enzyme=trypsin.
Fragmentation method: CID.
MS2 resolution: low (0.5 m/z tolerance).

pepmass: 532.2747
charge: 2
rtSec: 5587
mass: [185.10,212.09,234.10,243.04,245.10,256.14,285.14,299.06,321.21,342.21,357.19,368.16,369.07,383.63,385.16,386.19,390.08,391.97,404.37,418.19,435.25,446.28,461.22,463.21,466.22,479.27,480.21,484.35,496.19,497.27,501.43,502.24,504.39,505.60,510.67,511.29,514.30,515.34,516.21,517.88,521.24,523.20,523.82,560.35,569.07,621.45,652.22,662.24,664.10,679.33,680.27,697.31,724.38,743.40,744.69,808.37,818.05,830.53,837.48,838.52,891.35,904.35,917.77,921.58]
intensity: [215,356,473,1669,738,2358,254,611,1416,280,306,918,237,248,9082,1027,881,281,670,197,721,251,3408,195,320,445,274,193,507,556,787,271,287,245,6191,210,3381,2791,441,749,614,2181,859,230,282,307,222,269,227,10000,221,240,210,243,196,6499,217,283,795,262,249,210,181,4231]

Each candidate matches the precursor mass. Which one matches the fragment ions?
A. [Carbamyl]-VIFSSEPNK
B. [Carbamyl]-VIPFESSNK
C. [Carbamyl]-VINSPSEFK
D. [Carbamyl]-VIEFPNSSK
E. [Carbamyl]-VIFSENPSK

D = [Carbamyl]-VIEFPNSSK. The counts of b and y ions that match are 6 for A, 7 for B, 7 for C, 13 for D and 8 for E.

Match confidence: 90%
What each peak is: {"y2": 234.10, "b2": 256.14, "y3": 321.21, "a3": 357.19, "b3-NH3": 368.16, "b3-NH3 iso1": 369.07, "b3": 385.16, "b3 iso1": 386.19, "y4-NH3": 418.19, "y4": 435.25, "y8^2+": 461.22, "b4-H2O": 514.30, "p-H2O^2+": 523.20, "y6": 679.33, "y6 iso1": 680.27, "b6": 743.40, "y7": 808.37, "b7": 830.53, "y8": 921.58}